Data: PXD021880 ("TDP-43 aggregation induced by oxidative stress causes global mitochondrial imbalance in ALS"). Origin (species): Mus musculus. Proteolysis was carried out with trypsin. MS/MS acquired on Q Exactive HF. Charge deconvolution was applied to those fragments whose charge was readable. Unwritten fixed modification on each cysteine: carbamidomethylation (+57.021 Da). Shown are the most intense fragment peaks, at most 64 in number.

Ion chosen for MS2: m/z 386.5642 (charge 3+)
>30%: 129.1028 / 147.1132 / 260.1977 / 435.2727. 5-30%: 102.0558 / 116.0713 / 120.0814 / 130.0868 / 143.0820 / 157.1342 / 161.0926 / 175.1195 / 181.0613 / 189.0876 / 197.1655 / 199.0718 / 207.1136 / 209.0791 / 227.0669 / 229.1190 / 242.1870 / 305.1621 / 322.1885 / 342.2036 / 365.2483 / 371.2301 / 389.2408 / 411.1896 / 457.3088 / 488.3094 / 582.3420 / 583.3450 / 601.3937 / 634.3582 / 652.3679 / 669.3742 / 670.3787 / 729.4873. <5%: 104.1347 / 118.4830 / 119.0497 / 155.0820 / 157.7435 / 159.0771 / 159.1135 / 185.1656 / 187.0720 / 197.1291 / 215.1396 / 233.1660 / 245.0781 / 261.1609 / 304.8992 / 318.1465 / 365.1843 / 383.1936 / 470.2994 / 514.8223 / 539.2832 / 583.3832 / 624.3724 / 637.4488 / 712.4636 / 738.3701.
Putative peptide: EDALKLVELK (99%)
Formula: C52H92N12O17
Theoretical neutral mass: 1156.6703 Da
Precursor mass error: +0.4 ppm
Explained intensity: 54%
Bond coverage: 8 of 9
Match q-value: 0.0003
Protein match: Pyruvate dehydrogenase protein X component, mitochondrial (Pdhx, Q8BKZ9)
Position in protein: 214-223
Organism: Mus musculus
Neutral mass: 1156.671 Da
Peak annotations:
147.1132 → y1
260.1977 → y2
389.2408 → y3
488.3094 → y4
601.3937 → y5
729.4873 → y6
365.2483 → y6++
457.3088 → y8++
514.8223 → y9++
245.0781 → b2
670.3787 → b6
129.1028 → y1-H2O
130.0868 → y1-NH3
242.1870 → y2-H2O
371.2301 → y3-H2O
470.2994 → y4-H2O
583.3832 → y5-H2O
712.4636 → y6-NH3
227.0669 → b2-H2O
411.1896 → b4-H2O
539.2832 → b5-H2O
652.3679 → b6-H2O
102.0558 → a1
342.2036 → internal-LVE